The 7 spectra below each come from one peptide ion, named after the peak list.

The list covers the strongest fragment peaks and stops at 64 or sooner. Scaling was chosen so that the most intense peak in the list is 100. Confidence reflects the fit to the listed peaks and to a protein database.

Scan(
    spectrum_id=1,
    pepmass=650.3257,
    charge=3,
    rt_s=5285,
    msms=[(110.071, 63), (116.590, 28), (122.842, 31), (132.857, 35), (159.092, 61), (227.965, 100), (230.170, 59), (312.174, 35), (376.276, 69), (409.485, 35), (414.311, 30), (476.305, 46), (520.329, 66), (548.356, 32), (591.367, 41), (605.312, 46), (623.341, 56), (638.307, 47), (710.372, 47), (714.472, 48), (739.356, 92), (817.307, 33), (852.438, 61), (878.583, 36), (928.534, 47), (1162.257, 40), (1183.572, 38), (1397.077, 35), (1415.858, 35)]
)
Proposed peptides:
- (+229.16)-VFM(+15.99)SC(+57.02)NLITGMFQR (very likely, 90%)
Protein's organism: Drosophila melanogaster
Annotated peaks:
- tag ion, 230.170
- b2, 476.305
- b3, 623.341
- y5, 638.307
- b4, 710.372
- y6, 739.356
- y7, 852.438

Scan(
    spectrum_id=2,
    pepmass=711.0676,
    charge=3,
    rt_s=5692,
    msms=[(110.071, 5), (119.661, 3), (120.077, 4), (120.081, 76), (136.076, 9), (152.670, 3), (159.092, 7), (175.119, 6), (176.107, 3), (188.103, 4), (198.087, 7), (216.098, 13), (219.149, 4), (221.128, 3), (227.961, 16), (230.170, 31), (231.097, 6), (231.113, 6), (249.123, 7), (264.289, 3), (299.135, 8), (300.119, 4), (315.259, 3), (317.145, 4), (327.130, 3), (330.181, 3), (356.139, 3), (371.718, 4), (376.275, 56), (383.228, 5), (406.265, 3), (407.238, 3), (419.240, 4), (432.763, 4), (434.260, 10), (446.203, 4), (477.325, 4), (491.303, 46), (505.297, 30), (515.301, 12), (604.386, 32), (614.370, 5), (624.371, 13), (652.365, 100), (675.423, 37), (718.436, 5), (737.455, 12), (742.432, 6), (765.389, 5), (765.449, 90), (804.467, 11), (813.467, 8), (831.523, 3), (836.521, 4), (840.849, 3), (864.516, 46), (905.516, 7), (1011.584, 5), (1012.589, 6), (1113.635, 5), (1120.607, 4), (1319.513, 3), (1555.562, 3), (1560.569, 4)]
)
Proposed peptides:
- (+229.16)-GFAFIVFTNTEAIDK(+229.16) (near certain, 99%)
Protein's organism: Drosophila melanogaster
Annotated peaks:
- imm F, 120.081
- int. TN-CO, 188.103
- int. TN-H2O, 198.087
- int. TN, 216.098
- int. FT-CO, 221.128
- tag ion, 230.170
- int. TE, 231.097
- int. FT-H2O, 231.113
- int. FT, 249.123
- int. TNT-H2O, 299.135
- int. TNT, 317.145
- y1, 376.275
- a2, 406.265
- b2, 434.260
- y2, 491.303
- b3, 505.297
- y3, 604.386
- a4, 624.371
- b4, 652.365
- y4, 675.423
- a5, 737.455
- b5, 765.449
- y5, 804.467
- a6, 836.521
- b6, 864.516
- y6, 905.516
- b7, 1011.584
- b7 isotope, 1012.589
- y8, 1120.607

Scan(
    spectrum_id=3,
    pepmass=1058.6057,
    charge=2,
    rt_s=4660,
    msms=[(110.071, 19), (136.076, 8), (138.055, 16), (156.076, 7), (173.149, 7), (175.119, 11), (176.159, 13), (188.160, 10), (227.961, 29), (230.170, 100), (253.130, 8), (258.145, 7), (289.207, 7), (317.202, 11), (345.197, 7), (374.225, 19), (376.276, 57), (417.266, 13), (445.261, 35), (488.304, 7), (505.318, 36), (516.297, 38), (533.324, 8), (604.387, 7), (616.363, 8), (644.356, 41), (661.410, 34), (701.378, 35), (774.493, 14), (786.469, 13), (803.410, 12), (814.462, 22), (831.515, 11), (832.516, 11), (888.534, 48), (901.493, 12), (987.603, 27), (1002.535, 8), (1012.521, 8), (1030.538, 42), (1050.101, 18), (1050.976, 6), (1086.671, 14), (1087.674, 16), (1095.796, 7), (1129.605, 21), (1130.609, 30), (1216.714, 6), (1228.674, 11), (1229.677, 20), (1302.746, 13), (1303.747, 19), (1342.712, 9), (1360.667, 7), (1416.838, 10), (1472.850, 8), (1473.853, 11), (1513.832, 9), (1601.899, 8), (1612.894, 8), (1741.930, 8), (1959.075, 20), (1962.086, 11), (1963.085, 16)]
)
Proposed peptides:
- (+229.16)-SGAAQGLSEVVGGLGVEK(+229.16) (near certain, 99%)
Protein's organism: Drosophila melanogaster
Annotated peaks:
- tag ion, 230.170
- int. GLS, 258.145
- a1, 289.207
- b1, 317.202
- b2, 374.225
- y1, 376.276
- a3, 417.266
- b3, 445.261
- a4, 488.304
- y2, 505.318
- b4, 516.297
- y3, 604.387
- a5, 616.363
- b5, 644.356
- y4, 661.410
- b6, 701.378
- y5, 774.493
- a7, 786.469
- b7, 814.462
- y6, 831.515
- y6 isotope, 832.516
- y7, 888.534
- b8, 901.493
- y8, 987.603
- a9, 1002.535
- b9-H2O, 1012.521
- b9, 1030.538
- y9, 1086.671
- y9 isotope, 1087.674
- b10, 1129.605
- b10 isotope, 1130.609
- b11, 1228.674
- y11, 1302.746
- y11 isotope, 1303.747
- b13, 1342.712
- y13, 1472.850
- y13 isotope, 1473.853

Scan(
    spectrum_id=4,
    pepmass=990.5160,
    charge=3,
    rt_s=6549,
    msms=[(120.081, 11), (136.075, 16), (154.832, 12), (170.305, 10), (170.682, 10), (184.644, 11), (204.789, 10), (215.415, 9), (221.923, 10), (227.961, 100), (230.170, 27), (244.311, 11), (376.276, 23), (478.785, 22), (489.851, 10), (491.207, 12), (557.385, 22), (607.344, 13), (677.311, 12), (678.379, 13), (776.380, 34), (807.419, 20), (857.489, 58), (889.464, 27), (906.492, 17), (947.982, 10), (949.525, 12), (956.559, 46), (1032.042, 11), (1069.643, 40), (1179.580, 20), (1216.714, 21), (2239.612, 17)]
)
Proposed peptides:
- (+229.16)-TLLGQDVIFLSDC(+57.02)VGSEVEAAC(+57.02)K(+229.16) (near certain, 99%)
Protein's organism: Drosophila melanogaster
Annotated peaks:
- imm F, 120.081
- tag ion, 230.170
- y1, 376.276
- b3, 557.385
- y3, 607.344
- y4, 678.379
- y5, 807.419
- b6, 857.489
- y6-NH3, 889.464
- y6, 906.492
- b7, 956.559
- b8, 1069.643
- y9, 1179.580
- b9, 1216.714

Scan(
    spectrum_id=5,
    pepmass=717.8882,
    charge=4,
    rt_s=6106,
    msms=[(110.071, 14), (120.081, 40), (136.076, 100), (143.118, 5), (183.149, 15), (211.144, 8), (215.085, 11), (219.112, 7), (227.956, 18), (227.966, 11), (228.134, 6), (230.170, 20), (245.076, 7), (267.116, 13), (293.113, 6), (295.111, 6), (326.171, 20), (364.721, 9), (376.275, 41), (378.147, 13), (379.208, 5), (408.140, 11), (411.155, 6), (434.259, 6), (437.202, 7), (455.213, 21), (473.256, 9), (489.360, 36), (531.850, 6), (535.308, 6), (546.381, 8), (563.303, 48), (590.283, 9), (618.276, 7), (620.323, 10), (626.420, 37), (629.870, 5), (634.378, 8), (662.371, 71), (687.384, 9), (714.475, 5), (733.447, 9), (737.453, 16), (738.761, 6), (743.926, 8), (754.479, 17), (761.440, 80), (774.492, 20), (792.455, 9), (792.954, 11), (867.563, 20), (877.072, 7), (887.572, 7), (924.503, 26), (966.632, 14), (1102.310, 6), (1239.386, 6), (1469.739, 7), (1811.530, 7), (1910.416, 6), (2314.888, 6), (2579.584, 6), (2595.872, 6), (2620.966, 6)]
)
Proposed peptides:
- (+229.16)-GFEVVYMTEPIDEYVIQHLK(+229.16) (near certain, 99%)
Protein's organism: Drosophila melanogaster
Annotated peaks:
- imm H, 110.071
- imm F, 120.081
- imm Y, 136.076
- int. PI-CO, 183.149
- int. PI, 211.144
- tag ion, 230.170
- int. DE, 245.076
- int. YM-CO, 267.116
- int. EY, 293.113
- int. YM, 295.111
- int. PID, 326.171
- y1, 376.275
- int. IQH, 379.208
- int. DEY, 408.140
- b2, 434.259
- int. EPID, 455.213
- y2, 489.360
- a3, 535.308
- b3, 563.303
- int. PIDEY, 618.276
- y3, 626.420
- y8^2, 629.870
- a4, 634.378
- b4, 662.371
- y9^2, 687.384
- a5, 733.447
- y4-NH3, 737.453
- y10^2, 743.926
- y4, 754.479
- b5, 761.440
- y11^2, 792.455
- y11^2 isotope, 792.954
- y5, 867.563
- b6, 924.503
- y6, 966.632

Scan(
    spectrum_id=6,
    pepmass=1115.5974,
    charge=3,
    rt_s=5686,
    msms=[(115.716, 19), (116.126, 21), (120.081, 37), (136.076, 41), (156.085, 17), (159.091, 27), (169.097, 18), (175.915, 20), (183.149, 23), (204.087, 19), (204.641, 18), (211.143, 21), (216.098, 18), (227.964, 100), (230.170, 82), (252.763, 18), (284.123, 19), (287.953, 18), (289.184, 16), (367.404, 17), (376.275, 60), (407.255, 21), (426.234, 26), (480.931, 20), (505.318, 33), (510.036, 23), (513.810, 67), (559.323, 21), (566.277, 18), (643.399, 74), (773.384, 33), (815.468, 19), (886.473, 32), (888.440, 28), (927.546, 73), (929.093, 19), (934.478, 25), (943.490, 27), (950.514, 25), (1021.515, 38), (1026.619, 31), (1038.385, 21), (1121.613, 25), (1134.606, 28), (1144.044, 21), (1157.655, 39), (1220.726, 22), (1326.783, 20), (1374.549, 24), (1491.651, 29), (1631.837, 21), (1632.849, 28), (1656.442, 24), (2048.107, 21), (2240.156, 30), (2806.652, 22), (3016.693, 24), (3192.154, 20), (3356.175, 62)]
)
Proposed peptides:
- (+229.16)-ATLQIGNVMPLSQMPEGTIIC(+57.02)NLEEK(+229.16) (very likely, 90%)
Annotated peaks:
- tag ion, 230.170
- int. PEG, 284.123
- y1, 376.275
- int. PLSQ, 426.234
- y2, 505.318
- b4, 643.399
- b7, 927.546
- y6, 1021.515
- b8, 1026.619
- y7, 1134.606
- b9, 1157.655
- y12, 1631.837
- y12 isotope, 1632.849

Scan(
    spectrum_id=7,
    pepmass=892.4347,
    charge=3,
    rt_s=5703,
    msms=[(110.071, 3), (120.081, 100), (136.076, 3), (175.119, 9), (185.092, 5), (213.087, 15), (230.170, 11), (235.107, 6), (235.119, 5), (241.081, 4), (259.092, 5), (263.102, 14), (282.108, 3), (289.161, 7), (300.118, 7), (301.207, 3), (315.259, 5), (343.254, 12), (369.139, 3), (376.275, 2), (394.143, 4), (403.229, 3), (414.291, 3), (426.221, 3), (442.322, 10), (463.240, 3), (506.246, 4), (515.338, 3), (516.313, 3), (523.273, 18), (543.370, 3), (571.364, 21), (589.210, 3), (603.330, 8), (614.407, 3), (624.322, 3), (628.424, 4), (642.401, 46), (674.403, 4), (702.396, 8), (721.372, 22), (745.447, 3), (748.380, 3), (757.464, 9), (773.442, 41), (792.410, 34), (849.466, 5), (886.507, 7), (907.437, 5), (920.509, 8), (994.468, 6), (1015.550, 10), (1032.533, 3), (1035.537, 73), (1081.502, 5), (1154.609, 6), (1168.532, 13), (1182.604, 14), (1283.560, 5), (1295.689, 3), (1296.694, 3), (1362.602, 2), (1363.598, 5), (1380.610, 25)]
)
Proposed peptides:
- (+229.16)-LVEAMFDFLPDSSSDAPTPHGGR (near certain, 99%)
Protein's organism: Drosophila melanogaster
Annotated peaks:
- imm H, 110.071
- imm F, 120.081
- y1, 175.119
- int. PD-CO, 185.092
- int. PD, 213.087
- tag ion, 230.170
- int. FD-CO, 235.107
- int. PH, 235.119
- int. FD, 263.102
- int. PDS-H2O, 282.108
- y3, 289.161
- int. PDS, 300.118
- a1, 315.259
- b1, 343.254
- int. MFD, 394.143
- y4, 426.221
- b2, 442.322
- y5-NH3, 506.246
- y5, 523.273
- a3, 543.370
- b3, 571.364
- int. PDSSSD, 589.210
- a4, 614.407
- y6, 624.322
- b4, 642.401
- y7, 721.372
- a5, 745.447
- b5, 773.442
- y8, 792.410
- y9, 907.437
- b6, 920.509
- y10, 994.468
- b7, 1035.537
- y11, 1081.502
- a8, 1154.609
- y12, 1168.532
- b8, 1182.604
- y13, 1283.560
- b9, 1295.689
- b9 isotope, 1296.694
- y14-H2O, 1362.602
- y14, 1380.610

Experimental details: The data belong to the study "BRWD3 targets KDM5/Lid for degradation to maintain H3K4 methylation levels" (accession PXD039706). Sample species: Drosophila melanogaster. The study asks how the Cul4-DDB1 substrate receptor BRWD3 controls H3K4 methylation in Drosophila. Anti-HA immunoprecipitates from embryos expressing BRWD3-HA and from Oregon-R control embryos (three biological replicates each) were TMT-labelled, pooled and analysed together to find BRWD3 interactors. Proteins were proteolysed with trypsin. Mass spectrometer: Orbitrap Fusion. Fragmentation method: HCD.